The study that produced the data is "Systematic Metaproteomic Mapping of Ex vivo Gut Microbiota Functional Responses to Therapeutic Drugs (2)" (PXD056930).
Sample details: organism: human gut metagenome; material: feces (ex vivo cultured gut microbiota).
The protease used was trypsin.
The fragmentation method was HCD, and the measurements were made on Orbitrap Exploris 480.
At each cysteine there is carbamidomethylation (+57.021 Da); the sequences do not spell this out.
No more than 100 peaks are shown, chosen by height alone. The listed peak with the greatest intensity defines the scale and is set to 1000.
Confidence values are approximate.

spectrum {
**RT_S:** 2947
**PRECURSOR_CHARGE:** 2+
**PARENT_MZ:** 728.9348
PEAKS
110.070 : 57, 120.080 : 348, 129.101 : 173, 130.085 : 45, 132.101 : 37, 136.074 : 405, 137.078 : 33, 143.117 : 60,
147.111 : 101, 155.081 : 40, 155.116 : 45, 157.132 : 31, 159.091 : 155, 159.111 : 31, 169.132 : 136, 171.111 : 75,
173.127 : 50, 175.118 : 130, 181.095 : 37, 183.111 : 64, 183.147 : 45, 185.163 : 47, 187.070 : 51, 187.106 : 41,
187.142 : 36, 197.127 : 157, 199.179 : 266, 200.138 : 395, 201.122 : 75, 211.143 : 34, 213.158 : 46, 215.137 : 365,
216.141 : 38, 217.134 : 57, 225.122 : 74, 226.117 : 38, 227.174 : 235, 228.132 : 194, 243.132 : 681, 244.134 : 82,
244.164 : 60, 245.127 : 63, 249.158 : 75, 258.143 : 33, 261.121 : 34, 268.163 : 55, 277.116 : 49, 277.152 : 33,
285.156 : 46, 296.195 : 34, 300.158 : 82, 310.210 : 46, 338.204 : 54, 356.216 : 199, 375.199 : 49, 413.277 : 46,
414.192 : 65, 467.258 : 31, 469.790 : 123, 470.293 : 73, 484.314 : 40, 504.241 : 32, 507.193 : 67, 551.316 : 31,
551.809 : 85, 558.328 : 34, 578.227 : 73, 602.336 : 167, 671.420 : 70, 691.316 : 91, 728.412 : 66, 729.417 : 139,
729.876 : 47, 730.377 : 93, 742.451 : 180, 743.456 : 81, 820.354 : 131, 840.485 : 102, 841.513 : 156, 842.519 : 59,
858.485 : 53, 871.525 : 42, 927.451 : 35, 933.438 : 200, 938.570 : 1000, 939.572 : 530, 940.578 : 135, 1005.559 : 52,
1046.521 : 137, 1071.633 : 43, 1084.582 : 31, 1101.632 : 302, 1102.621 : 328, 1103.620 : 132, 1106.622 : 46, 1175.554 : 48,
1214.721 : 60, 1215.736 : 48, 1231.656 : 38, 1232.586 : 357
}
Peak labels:
175.118	y1
558.328	y5
671.420	y6
742.451	y7
841.513	y8
938.570	y9
469.790	y9(2+)
1101.632	y10
551.316	y10(2+)
1214.721	y11
243.132	b2
356.216	b3
225.122	b2-H2O
338.204	b3-H2O
215.137	a2
268.163	int PVA
136.074	Imm-Y
137.078	Imm-Y 13C
216.141	a2 13C
244.134	b2 13C
470.293	y9(2+) 13C
743.456	y7 13C
842.519	y8 13C
939.572	y9 13C
940.578	y9 13C2
Candidates, best first:
1. ELIYPVALNVGLR | 0.90
Error: +6.9 ppm | Neutral mass: 1455.855 Da | Peptide ends: one end was not made by the enzyme